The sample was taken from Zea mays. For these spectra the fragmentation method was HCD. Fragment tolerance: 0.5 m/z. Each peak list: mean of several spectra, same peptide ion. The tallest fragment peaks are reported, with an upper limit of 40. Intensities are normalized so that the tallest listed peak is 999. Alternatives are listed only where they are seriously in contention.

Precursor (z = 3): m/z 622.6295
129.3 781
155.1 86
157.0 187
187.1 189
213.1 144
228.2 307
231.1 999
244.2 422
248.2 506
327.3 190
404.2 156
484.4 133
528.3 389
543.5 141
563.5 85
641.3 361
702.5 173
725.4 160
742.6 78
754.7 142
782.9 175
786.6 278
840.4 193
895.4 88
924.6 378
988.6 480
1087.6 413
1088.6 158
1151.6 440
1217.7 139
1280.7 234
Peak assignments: y2 (244.2); y4 (528.3); y5 (641.3); y8 (988.6); y9 (1151.6); y10 (1280.7); y12++ (754.7); y13++ (782.9); b2 (231.1); b2-H2O (213.1)
Best hit: TEAGVQEYAEFLHM[Oxidation]PK (almost certain)
Chemical formula: C83H124N20O27S
Cleavages seen: 9 of 15